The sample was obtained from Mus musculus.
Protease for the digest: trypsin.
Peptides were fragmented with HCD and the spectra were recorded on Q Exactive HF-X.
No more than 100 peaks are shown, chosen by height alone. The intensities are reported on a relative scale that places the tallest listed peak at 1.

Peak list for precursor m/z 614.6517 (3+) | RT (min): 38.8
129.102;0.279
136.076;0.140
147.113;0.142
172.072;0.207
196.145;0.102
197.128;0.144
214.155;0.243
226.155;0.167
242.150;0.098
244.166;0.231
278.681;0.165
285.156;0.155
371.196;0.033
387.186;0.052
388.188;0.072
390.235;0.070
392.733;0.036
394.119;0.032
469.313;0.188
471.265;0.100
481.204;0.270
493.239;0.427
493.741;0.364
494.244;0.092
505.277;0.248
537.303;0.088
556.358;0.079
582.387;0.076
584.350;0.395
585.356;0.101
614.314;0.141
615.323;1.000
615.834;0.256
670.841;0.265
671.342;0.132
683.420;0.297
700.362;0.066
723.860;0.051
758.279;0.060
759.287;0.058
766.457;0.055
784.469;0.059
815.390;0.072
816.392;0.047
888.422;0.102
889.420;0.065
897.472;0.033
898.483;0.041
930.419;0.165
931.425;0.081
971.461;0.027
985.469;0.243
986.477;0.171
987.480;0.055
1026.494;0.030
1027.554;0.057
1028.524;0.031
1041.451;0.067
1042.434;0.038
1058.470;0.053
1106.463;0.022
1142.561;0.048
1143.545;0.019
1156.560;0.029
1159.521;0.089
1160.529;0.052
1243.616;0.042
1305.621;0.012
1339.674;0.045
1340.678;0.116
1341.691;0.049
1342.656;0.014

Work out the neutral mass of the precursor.
The calculation (m/z − 1.00728) × 3 returns 1840.933 Da.

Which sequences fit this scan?
LRNSLVTQDDYFKDK
Certainty: very high, 99%

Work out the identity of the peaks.
584.35 is b5, 683.42 is b6, 129.10 is y1-H2O, 505.28 is b9-H2O(2+), 930.42 is y7, 147.11 is y1, 136.08 is imm. Y, 585.36 is b5 13C, 471.27 is b4, 1159.52 is y9, 537.30 is y4, 931.43 is y7 13C, 556.36 is a5, 815.39 is y6, 390.24 is y3, 1041.45 is y8-NH3, 700.36 is y5, 784.47 is b7, 1027.55 is b9, 766.46 is b7-H2O, 1058.47 is y8, 1160.53 is y9 13C, 1142.56 is b10, 816.39 is y6 13C, 392.73 is b7(2+), 1305.62 is b11

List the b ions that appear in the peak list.
b4, b5, b6, b7, b9, b10 and b11.

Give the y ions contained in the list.
y1, y3, y4, y5, y6, y7, y8 and y9.

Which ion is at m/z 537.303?
m/z 537.303: y4, the last 4 residues (FKDK), charge 1+.

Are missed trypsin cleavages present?
No cut occurred after R2 and K13, so the count is 2.